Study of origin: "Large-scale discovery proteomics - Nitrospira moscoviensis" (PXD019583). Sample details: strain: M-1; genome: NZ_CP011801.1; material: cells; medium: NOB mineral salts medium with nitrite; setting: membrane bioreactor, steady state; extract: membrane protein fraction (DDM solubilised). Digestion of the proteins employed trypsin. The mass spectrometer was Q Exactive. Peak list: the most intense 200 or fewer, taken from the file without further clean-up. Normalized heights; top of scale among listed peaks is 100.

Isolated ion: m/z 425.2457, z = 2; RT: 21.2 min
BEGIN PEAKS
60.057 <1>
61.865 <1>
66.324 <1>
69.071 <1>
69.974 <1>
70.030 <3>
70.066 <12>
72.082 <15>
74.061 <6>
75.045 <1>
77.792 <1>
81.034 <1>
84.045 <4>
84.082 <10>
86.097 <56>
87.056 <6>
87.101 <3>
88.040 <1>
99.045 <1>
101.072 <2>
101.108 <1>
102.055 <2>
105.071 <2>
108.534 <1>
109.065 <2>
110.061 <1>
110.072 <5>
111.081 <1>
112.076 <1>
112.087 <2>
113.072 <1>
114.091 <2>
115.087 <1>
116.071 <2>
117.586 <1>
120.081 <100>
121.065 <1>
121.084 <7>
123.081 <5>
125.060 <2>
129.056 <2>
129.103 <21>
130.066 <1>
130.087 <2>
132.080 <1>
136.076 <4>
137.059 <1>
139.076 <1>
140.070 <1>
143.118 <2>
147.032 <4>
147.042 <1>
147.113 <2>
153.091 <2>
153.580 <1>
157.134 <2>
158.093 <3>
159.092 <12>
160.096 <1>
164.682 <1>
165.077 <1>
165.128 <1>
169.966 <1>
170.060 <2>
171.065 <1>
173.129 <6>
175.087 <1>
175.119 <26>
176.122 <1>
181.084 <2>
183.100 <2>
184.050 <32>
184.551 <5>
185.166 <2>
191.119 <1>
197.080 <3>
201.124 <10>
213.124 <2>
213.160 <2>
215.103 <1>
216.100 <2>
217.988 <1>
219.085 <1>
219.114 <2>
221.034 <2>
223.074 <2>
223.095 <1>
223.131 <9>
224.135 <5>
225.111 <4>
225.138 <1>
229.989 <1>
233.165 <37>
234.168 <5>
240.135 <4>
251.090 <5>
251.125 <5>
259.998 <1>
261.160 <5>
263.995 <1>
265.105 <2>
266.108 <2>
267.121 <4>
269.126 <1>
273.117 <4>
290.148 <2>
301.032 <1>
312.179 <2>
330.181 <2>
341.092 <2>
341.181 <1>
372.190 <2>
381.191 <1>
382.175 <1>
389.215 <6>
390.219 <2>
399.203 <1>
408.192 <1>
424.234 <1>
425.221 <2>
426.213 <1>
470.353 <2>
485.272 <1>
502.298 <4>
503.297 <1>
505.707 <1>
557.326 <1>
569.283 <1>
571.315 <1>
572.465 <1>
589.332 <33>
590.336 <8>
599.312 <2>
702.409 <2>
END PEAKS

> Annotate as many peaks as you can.
175.119  y1+ +R
290.148  y2+ +D
389.215  y3+ +V
502.298  y4+ +L
589.332  y5+ +S
702.409  y6+ +L
261.160  b2+ +FL
158.093  y1-NH3+
273.117  y2-NH3+
372.190  y3-NH3+
485.272  y4-NH3+
571.315  y5-H2O+
330.181  b3-H2O+
233.165  a2+
173.129  internal-LS-CO
185.166  internal-LV-CO
201.124  internal-LS
213.160  internal-LV
215.103  internal-VD
72.082  imm(V)
86.097  imm(L/I)
88.040  imm(D)
112.087  imm(R-NH3)
120.081  imm(F)
87.101  imm(L/I) 13C
121.084  imm(F) 13C
176.122  y1+ 13C
234.168  a2+ 13C
390.219  y3+ 13C
503.297  y4+ 13C
590.336  y5+ 13C

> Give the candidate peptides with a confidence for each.
FLSLVDR
P(correct): 99%
Competing matches: none close

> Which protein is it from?
Mannosylglycerate hydrolase MGH1-like glycoside hydrolase domain-containing protein (NITMOv2_0996, A0A0K2G902), residues 705 to 711.

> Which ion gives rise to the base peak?
The peak at m/z 120.081 belongs to imm(F), i.e. the immonium ion of phenylalanine.